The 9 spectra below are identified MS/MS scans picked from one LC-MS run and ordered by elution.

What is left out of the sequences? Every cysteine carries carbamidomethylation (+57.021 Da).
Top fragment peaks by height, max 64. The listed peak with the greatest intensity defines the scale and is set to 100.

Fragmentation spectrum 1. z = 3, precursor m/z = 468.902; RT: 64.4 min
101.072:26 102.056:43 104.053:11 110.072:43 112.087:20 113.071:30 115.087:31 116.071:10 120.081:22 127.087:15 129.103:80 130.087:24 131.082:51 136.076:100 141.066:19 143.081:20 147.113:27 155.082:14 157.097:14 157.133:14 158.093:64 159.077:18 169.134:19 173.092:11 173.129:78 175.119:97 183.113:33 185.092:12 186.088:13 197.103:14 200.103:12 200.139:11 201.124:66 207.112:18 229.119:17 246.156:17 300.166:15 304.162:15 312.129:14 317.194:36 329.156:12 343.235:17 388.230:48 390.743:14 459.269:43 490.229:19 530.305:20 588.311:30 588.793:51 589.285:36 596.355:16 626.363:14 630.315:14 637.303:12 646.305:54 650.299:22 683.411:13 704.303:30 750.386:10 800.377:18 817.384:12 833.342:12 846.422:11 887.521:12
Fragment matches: 102.056: E immonium; 112.087: R-NH3 immonium; 136.076: Y immonium; 158.093: y1-NH3+; 175.119: y1+; 201.124: a2+; 229.119: b2+; 246.156: y2+; 300.166: y3-NH3+; 317.194: y3+; 329.156: internal DGR; 388.230: y4+; 459.269: y5+; 588.311: y6+; 588.793: y11++; 637.303: y12-H2O++; 646.305: y12++; 817.384: b7+
Putative peptide: LDGRYPDEAAAAR [very strong]
Monoisotopic mass: 1403.6793 Da
Protein: Methionyl-tRNA formyltransferase (fmt, Q7WQS8)
Residues: 67-79

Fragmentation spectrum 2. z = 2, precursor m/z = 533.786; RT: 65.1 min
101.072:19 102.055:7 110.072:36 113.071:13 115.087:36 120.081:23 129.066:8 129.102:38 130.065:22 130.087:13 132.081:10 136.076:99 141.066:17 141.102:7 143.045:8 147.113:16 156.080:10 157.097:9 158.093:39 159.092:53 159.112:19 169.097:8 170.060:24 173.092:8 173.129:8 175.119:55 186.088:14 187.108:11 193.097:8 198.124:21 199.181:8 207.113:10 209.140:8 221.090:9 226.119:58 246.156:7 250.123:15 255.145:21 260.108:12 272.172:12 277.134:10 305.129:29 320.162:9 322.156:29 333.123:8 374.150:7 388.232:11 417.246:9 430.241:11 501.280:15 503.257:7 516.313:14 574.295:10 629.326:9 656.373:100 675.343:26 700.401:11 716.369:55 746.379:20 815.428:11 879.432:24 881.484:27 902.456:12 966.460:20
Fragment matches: 101.072: Q immonium; 102.055: E immonium; 158.093: a2+; 175.119: y1+; 186.088: b2+; 255.145: a3+; 656.373: y6+; 881.484: y8+
Putative peptide: NAPQPAEALR [strong]
Monoisotopic mass: 1065.5567 Da
Protein: D-lactate dehydrogenase (cytochrome) (L490_1729, A0ABR4RBY3)
Residues: 2-11

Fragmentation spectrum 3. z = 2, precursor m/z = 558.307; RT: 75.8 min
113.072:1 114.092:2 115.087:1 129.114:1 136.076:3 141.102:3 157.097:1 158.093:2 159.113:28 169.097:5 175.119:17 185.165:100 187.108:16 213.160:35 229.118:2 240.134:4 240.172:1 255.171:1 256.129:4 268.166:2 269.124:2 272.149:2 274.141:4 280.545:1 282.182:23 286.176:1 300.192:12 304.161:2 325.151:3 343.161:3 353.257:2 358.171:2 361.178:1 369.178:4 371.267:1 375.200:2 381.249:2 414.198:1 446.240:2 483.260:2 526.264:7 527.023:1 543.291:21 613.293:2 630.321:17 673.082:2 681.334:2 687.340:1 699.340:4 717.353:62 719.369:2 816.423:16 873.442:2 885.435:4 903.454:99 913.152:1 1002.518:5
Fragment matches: 129.114: R immonium; 141.102: internal PA-CO; 158.093: y1-NH3+; 159.113: internal VS-CO; 169.097: internal PA; 175.119: y1+; 185.165: a2+; 187.108: internal VS; 213.160: b2+; 240.134: internal PAA; 256.129: internal SPA; 268.166: internal VSV-H2O; 272.149: y5++; 274.141: internal SVS; 282.182: b3-H2O+; 286.176: internal VSV; 300.192: b3+; 304.161: y2+; 343.161: internal SSPA; 358.171: y3-NH3+; 369.178: internal PAAE; 375.200: y3+; 381.249: b4-H2O+; 446.240: y4+; 526.264: y5-NH3+; 543.291: y5+; 613.293: y6-NH3+; 630.321: y6+; 699.340: y7-H2O+; 717.353: y7+; 816.423: y8+; 885.435: y9-H2O+; 903.454: y9+; 1002.518: y10+
Putative peptide: LVSVSSPAAER [very strong]
Monoisotopic mass: 1114.5982 Da
Protein: PF04314 family protein (L490_5089, A0ABR4RFT4)
Residues: 63-73

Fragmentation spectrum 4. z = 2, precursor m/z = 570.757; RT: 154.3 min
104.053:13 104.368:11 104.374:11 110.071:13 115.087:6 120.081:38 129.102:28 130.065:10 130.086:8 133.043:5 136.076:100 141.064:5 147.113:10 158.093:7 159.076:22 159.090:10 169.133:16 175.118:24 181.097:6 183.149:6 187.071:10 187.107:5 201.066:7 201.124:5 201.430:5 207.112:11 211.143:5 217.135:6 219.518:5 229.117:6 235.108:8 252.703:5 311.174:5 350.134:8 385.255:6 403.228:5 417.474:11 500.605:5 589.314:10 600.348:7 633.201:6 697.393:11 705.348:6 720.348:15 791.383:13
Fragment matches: 104.053: M immonium; 136.076: Y immonium; 158.093: y1-NH3+; 159.076: a2+; 159.090: W immonium; 175.118: y1+; 187.071: b2+; 201.124: internal VE-CO; 207.112: internal AY-CO; 229.117: internal VE; 235.108: internal AY; 350.134: b3+; 403.228: y3+; 589.314: y4+; 720.348: y5+; 791.383: y6+
Putative peptide: DAYAMWVER [strong]
Monoisotopic mass: 1139.5070 Da
Protein: Glycoside hydrolase, family 31 (L490_3987, A0ABR4RAW1)
Residues: 314-322

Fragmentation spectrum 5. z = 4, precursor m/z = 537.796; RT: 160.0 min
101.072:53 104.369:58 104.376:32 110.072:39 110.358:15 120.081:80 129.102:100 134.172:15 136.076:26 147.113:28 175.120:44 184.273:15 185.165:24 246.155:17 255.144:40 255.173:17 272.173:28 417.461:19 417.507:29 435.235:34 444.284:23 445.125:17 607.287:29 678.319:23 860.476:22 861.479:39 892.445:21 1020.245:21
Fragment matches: 101.072: Q immonium; 110.072: H immonium; 136.076: Y immonium; 175.120: y1+; 255.144: y2-NH3+; 272.173: y2+; 435.235: y3+; 607.287: y5+; 678.319: y6+
Putative peptide: KLPAAHLALADVAQAAGDYPR [strong]
Monoisotopic mass: 2147.1487 Da
Protein: Tetratricopeptide repeat protein (L490_0651, A0ABR4RG15)
Residues: 225-245

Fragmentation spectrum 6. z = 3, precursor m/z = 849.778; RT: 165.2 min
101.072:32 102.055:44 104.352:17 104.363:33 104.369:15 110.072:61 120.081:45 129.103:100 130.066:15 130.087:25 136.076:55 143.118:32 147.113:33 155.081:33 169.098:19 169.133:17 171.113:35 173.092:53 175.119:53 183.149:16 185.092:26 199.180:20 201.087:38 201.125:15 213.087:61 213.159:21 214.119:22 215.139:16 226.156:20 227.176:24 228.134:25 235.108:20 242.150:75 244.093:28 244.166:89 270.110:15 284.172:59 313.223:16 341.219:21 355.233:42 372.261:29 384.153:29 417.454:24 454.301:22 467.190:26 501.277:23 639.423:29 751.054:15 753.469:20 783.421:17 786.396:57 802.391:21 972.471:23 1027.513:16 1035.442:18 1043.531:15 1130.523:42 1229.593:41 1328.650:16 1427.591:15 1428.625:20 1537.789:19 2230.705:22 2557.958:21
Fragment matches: 102.055: E immonium; 110.072: H immonium; 120.081: F immonium; 129.103: y1-H2O+; 130.087: y1-NH3+; 147.113: y1+; 173.092: a2+; 201.087: b2+; 226.156: y2-H2O+; 244.166: y2+; 270.110: internal PDG; 355.233: y3-NH3+; 372.261: y3+; 384.153: internal PDGN; 454.301: y4-NH3+; 639.423: y6+; 753.469: y7+
Putative peptide: AEPDGNTLLVSFDNHAINPAVKPK [strong]
Monoisotopic mass: 2546.3129 Da
Protein: Tripartite tricarboxylate transporter family receptor (L490_4003, A0ABR4RAA5)
Residues: 85-108

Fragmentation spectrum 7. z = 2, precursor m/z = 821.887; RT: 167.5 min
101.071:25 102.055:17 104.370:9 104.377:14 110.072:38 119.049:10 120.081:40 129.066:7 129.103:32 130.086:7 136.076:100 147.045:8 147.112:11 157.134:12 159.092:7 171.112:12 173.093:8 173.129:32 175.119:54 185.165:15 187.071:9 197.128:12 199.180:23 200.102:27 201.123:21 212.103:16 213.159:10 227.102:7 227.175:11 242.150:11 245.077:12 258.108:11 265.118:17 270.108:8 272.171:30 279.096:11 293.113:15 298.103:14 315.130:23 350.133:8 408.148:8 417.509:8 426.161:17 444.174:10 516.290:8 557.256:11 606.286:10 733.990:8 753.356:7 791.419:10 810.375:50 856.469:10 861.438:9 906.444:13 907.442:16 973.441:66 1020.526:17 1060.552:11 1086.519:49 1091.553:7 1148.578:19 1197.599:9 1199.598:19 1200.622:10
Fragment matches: 101.071: Q immonium; 102.055: a1+; 120.081: F immonium; 136.076: Y immonium; 175.119: y1+; 187.071: internal DA; 199.180: internal LL-CO; 200.102: internal AQ; 227.175: internal LL; 242.150: internal QL; 245.077: b2+; 298.103: b3-H2O+; 315.130: internal DAQ; 426.161: b4-H2O+; 444.174: b4+; 557.256: b5+; 606.286: y6+; 753.356: y7+; 810.375: y8+; 973.441: y9+; 1086.519: y10+; 1199.598: y11+
Putative peptide: EDAQLLYGFGSSAER [very strong]
Monoisotopic mass: 1641.7635 Da
Protein: Holliday junction branch migration complex subunit RuvA (ruvA, Q7WGB6)
Residues: 55-69

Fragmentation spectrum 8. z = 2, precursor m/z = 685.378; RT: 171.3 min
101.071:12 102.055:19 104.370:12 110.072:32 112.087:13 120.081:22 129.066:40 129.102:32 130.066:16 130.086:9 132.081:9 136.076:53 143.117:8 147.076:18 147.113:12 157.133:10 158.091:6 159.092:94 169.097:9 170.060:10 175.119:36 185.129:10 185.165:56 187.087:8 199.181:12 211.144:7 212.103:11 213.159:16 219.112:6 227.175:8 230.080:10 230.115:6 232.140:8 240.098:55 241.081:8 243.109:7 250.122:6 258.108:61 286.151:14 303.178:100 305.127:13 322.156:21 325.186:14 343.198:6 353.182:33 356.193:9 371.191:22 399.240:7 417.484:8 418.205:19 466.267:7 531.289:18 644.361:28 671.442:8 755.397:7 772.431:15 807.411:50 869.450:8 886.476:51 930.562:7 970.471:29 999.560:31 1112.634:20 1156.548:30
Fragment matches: 101.071: Q immonium; 102.055: a1+; 112.087: R-NH3 immonium; 158.091: y1-NH3+; 175.119: y1+; 199.181: internal LL-CO; 227.175: internal LL; 230.115: a2+; 240.098: b2-H2O+; 241.081: b2-NH3+; 243.109: internal NQ; 258.108: b2+; 286.151: y2-NH3+; 303.178: y2+; 343.198: a3+; 353.182: b3-H2O+; 356.193: internal LNQ; 371.191: b3+; 418.205: y3+; 466.267: b4-H2O+; 531.289: y4+; 772.431: y6+; 869.450: y7-NH3+; 886.476: y7+; 999.560: y8+; 1112.634: y9+
Putative peptide: EQLLNQLIDQR [very strong]
Monoisotopic mass: 1368.7361 Da
Protein: Periplasmic chaperone PpiD (L490_2826, A0ABR4RAZ9)
Residues: 86-96
Likely co-fragmented peptide: LVWYYNNALGR (2+), giving 213.159: b2+; 232.140: y2+; 399.240: b3+; 807.411: y7+; 970.471: y8+; 1156.548: y9+

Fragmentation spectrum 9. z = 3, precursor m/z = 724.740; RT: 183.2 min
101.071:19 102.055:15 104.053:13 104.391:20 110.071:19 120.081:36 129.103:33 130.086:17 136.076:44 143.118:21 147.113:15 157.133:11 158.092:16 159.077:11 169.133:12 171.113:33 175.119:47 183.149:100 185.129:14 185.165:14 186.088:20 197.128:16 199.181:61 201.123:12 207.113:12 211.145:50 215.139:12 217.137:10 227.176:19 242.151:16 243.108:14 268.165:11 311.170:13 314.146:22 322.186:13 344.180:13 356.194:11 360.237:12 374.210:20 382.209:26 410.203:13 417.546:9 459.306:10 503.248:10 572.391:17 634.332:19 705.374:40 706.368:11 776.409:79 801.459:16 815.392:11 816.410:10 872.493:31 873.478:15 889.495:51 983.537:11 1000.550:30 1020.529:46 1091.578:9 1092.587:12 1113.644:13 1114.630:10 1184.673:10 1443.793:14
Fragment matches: 101.071: Q immonium; 102.055: E immonium; 129.103: y1-H2O+; 130.086: y1-NH3+; 136.076: Y immonium; 147.113: y1+; 199.181: a2+; 227.176: b2+; 314.146: internal QAN; 360.237: y3+; 374.210: internal PIY; 459.306: y4+; 503.248: internal PIYE; 572.391: y5+; 801.459: y7+; 872.493: y8+; 983.537: y9-NH3+; 1000.550: y9+; 1113.644: y10+; 1184.673: y11+; 1443.793: y14+
Putative peptide: ILPIYEGTTAIQANDLVGRK [very strong]
Monoisotopic mass: 2171.1950 Da
Protein: Acyl-CoA dehydrogenase N-terminal domain protein (L490_3309, A0ABR4R9K2)
Residues: 438-457

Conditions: Taxon: Bordetella bronchiseptica. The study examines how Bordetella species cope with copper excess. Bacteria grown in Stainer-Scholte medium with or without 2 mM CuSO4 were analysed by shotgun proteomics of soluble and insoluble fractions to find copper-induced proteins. Experimental condition: material: cells; medium: Stainer-Scholte medium. Protease: trypsin. Run on Q Exactive.